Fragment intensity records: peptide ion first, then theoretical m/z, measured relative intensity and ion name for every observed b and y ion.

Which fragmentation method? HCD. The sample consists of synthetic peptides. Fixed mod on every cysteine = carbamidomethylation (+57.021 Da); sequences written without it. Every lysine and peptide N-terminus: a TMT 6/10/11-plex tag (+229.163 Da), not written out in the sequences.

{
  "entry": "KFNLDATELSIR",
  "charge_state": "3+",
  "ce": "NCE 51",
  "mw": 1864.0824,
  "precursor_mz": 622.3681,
  "data": [[175.119, 8599, "y1"], [288.203, 1100, "y2"], [294.218, 1500, "b1^2"], [367.752, 1000, "b2^2"], [375.235, 1100, "y3"], [424.773, 3301, "b3^2"], [481.315, 800, "b4^2"], [488.319, 2600, "y4"], [538.829, 10000, "b5^2"], [574.347, 1400, "b6^2"], [587.428, 900, "b1"], [617.362, 800, "y5"], [624.871, 400, "b7^2"], [689.393, 200, "b8^2"], [718.409, 500, "y6"], [734.497, 200, "b2"], [789.446, 2300, "y7"], [848.539, 600, "b3"], [904.473, 500, "y8"], [1017.557, 200, "y9"], [1076.651, 500, "b5"], [1131.600, 100, "y10"], [1278.669, 100, "y11"]]
}

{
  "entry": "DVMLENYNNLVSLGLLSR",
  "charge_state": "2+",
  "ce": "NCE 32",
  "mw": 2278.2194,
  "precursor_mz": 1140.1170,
  "data": [[175.119, 2400, "y1"], [262.151, 1400, "y2"], [345.197, 8701, "b1"], [375.235, 1100, "y3"], [444.266, 7100, "b2"], [488.319, 700, "y4"], [545.341, 3101, "y5"], [575.306, 10000, "b3"], [658.425, 2100, "y6"], [688.390, 7300, "b4"], [745.457, 5698, "y7"], [817.433, 7300, "b5"], [844.525, 2600, "y8"], [931.476, 3999, "b6"], [957.609, 1300, "y9"], [1071.652, 1400, "y10"], [1094.539, 2100, "b7"], [1185.695, 1899, "y11"], [1208.582, 1200, "b8"], [1322.625, 1000, "b9"], [1348.758, 1700, "y12"], [1435.709, 1300, "b10"], [1462.801, 2500, "y13"], [1534.777, 600, "b11"], [1591.844, 1801, "y14"], [1621.809, 500, "b12"], [1704.928, 900, "y15"], [1835.968, 600, "y16"]]
}

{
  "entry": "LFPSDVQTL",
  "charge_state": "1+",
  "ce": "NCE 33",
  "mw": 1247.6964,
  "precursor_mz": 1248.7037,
  "data": [[132.102, 100, "y1"], [343.254, 7598, "b1"], [361.208, 300, "y3"], [490.323, 10000, "b2"], [587.375, 300, "b3"], [674.407, 700, "b4"], [759.388, 1400, "y7"], [789.434, 9800, "b5"], [888.503, 2200, "b6"], [906.457, 900, "y8"], [1016.561, 1899, "b7"], [1117.609, 800, "b8"]]
}

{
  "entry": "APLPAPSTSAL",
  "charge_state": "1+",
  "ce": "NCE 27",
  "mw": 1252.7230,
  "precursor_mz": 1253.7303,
  "data": [[301.207, 2400, "b1"], [398.260, 700, "b2"], [511.344, 9102, "b3"], [575.304, 5400, "y6"], [608.397, 300, "b4"], [646.341, 300, "y7"], [679.434, 10000, "b5"], [743.393, 7300, "y8"], [776.487, 200, "b6"], [856.477, 400, "y9"], [863.519, 800, "b7"], [953.530, 8398, "y10"], [964.567, 1100, "b8"], [1051.599, 1100, "b9"], [1122.636, 1899, "b10"]]
}

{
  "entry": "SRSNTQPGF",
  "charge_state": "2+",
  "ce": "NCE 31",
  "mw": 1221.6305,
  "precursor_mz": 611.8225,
  "data": [[223.108, 588, "y2"], [320.160, 8823, "y3"], [452.246, 7061, "b6^2"], [500.772, 1765, "b7^2"], [529.283, 3530, "b8^2"], [775.426, 588, "b5"], [903.485, 10000, "b6"]]
}

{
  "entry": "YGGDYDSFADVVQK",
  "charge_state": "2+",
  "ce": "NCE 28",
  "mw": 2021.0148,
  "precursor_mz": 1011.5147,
  "data": [[376.276, 4299, "y1"], [393.234, 3101, "b1"], [450.255, 800, "b2"], [504.334, 4900, "y2"], [507.276, 500, "b3"], [603.403, 3201, "y3"], [622.303, 8901, "b4"], [702.471, 7500, "y4"], [785.367, 1200, "b5"], [817.498, 1300, "y5"], [888.535, 1500, "y6"], [900.394, 10000, "b6"], [987.426, 1200, "b7"], [1035.604, 600, "y7"], [1122.636, 7700, "y8"], [1134.494, 900, "b8"], [1205.531, 800, "b9"], [1237.663, 700, "y9"], [1320.558, 4800, "b10"], [1400.726, 3899, "y10"], [1419.627, 1500, "b11"], [1518.695, 1899, "b12"], [1629.796, 900, "y13"], [1646.754, 1000, "b13"]]
}

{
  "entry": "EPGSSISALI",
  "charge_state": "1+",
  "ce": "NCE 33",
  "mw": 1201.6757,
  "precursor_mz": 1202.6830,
  "data": [[359.213, 10000, "b1"], [456.266, 700, "b2"], [513.287, 900, "b3"], [600.319, 3101, "b4"], [687.351, 4399, "b5"], [800.435, 3101, "b6"], [844.477, 3899, "y9"], [887.467, 4299, "b7"], [958.504, 5098, "b8"], [1071.588, 3701, "b9"]]
}

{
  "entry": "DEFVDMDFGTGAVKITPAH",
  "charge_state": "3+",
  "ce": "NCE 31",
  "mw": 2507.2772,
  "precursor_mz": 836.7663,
  "data": [[156.077, 4299, "y1"], [227.114, 200, "y2"], [324.167, 2600, "y3"], [345.197, 500, "b1"], [425.214, 800, "y4"], [474.240, 300, "b2"], [497.816, 200, "y7^2"], [561.845, 300, "y9^2"], [621.308, 500, "b3"], [714.414, 400, "y12^2"], [720.377, 700, "b4"], [835.404, 1300, "b5"], [837.448, 10000, "y14^2"], [895.556, 300, "y6"], [986.000, 1600, "b14^2"], [1042.542, 1100, "b15^2"], [1081.471, 1600, "b7"], [1093.066, 2300, "b16^2"], [1122.683, 300, "y9"], [1177.111, 1400, "b18^2"], [1228.539, 300, "b8"]]
}

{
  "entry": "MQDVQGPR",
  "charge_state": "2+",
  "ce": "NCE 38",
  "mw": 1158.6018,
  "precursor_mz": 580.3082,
  "data": [[175.119, 1700, "y1"], [272.172, 600, "y2"], [329.193, 1000, "y3"], [361.211, 1600, "b1"], [457.252, 600, "y4"], [489.269, 900, "b2"], [556.320, 8799, "y5"], [604.296, 10000, "b3"], [671.347, 800, "y6"], [703.365, 2800, "b4"], [799.406, 1801, "y7"], [831.423, 2800, "b5"], [888.445, 1600, "b6"]]
}

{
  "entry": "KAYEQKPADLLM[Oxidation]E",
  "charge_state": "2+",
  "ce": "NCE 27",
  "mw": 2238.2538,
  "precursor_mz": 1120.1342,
  "data": [[295.096, 300, "y2"], [408.180, 100, "y3"], [587.428, 1100, "b1"], [658.465, 400, "b2"], [718.447, 2200, "b6^2"], [802.492, 1000, "b8^2"], [804.381, 1100, "y7"], [821.529, 300, "b3"], [860.006, 10000, "b9^2"], [916.548, 2600, "b10^2"], [950.571, 1000, "b4"], [973.090, 3101, "b11^2"], [1046.608, 1000, "b12^2"], [1078.630, 500, "b5"], [1161.639, 200, "y8"], [1289.697, 200, "y9"], [1435.888, 800, "b6"]]
}

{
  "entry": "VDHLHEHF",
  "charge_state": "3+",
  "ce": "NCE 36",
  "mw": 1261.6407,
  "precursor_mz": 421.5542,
  "data": [[166.086, 1300, "y1"], [291.166, 900, "b3^2"], [303.145, 2100, "y2"], [329.239, 1000, "b1"], [416.237, 600, "b5^2"], [432.188, 400, "y3"], [444.266, 10000, "b2"], [480.759, 500, "b6^2"], [549.288, 100, "b7^2"], [569.247, 600, "y4"], [581.324, 5400, "b3"], [682.331, 200, "y5"], [694.409, 3301, "b4"], [831.467, 400, "b5"], [960.510, 300, "b6"]]
}

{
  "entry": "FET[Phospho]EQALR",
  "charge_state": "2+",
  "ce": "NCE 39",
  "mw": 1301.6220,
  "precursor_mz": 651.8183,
  "data": [[175.119, 10000, "y1"], [288.203, 1200, "y2"], [359.240, 1200, "y3"], [377.239, 2600, "b1"], [487.299, 3601, "y4"], [506.281, 2400, "b2"], [616.341, 2300, "y5"], [816.338, 200, "b4"], [944.396, 200, "b5"], [1015.434, 400, "b6"]]
}